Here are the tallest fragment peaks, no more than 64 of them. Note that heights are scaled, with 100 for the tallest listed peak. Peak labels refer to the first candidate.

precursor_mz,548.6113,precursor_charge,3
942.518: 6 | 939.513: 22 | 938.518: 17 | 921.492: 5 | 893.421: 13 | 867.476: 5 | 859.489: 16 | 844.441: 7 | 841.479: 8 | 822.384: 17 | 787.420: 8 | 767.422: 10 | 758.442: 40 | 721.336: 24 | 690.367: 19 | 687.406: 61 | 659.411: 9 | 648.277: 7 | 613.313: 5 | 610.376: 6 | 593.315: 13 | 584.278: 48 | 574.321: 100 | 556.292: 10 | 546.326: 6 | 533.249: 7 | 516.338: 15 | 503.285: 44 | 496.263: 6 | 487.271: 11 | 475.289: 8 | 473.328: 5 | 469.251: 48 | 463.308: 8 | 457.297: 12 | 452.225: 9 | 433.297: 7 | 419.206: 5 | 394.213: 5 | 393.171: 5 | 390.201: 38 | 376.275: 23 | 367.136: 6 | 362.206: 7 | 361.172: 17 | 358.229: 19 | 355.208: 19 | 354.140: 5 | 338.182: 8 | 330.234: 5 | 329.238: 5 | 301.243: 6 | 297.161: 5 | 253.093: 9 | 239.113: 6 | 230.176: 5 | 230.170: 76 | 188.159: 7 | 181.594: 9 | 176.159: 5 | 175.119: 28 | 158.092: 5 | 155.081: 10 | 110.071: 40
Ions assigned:
b(3)	574.32
intact tag	230.17
b(4)	687.41
y(4)-CH4SO	469.25
y(5)-CH4SO	584.28
b(2)	503.29
immonium H	110.07
b(5)	758.44
b(1)	390.20
y(1)	175.12
y(6)-CH4SO	721.34
y(3)-CH4SO	355.21
y(6)-CH4SO++	361.17
y(7)-CH4SO	822.38
b(6)	859.49
y(8)-CH4SO	893.42
b(8)++	556.29
int HD	253.09
a(4)	659.41
a(2)	475.29
b(6)-H2O	841.48
y(4)	533.25
y(5)	648.28
a(1)	362.21
a(3)	546.33
int HDN	367.14
int TH	239.11
y(1)-NH3	158.09
b(9)++	613.31
y(6)++	393.17
int THD	354.14
y(3)	419.21
Potential peptides:
- (tmt)-C(cam)LALATHDNPM(ox)R, probability 0.99
Formula: C65[13C]4H115N20[15N]O21S2 | Monoisotopic mass: 1642.8122 Da | Error: -0.1 ppm | Bond coverage: 10 of 11 | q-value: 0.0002

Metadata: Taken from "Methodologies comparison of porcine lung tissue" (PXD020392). Organism(s): Sus scrofa domesticus. Sample conditions: material: lung tissue; tmt mix: control and hydrogen sulfide inhalation lung samples; fraction: fraction 4. The protein sample was treated with trypsin for digestion. Mass spectrometer: Orbitrap Fusion Lumos. Fragmentation method: HCD.